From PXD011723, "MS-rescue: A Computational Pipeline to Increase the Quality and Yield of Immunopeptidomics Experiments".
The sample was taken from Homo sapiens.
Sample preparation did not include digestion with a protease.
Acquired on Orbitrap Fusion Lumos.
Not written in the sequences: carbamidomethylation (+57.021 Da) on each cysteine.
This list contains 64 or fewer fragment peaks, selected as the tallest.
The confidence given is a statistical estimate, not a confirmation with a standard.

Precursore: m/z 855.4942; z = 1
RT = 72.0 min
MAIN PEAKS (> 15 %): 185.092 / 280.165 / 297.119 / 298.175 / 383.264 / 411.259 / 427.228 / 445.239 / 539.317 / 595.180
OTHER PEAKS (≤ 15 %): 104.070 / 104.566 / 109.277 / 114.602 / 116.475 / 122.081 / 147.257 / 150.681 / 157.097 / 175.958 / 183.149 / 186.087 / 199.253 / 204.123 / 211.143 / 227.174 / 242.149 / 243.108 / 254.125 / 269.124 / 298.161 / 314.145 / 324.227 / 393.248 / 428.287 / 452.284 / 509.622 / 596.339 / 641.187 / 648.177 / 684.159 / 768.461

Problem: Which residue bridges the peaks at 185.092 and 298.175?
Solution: They sit 113.083 apart, and that matches leucine or isoleucine (L/I) (residue mass 113.084).

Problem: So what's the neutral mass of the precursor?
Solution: The value is 854.487 Da, the product of (m/z − 1.00728) and 1.

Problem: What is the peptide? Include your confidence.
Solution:
- SPLLQGGAL 0.99

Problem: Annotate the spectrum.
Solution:
157.097 → a2
183.149 → PL-CO internal
185.092 → b2
186.087 → QG internal
211.143 → PL internal
227.174 → LL internal
242.149 → y3-H2O
243.108 → QGG internal
298.175 → b3
314.145 → QGGA internal
324.227 → PLL internal
383.264 → a4
393.248 → b4-H2O
411.259 → b4
445.239 → y5
452.284 → PLLQ internal
539.317 → b5
596.339 → b6
768.461 → y8

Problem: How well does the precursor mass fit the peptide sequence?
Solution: Theory gives m/z 855.4934; the error is then +0.9 ppm.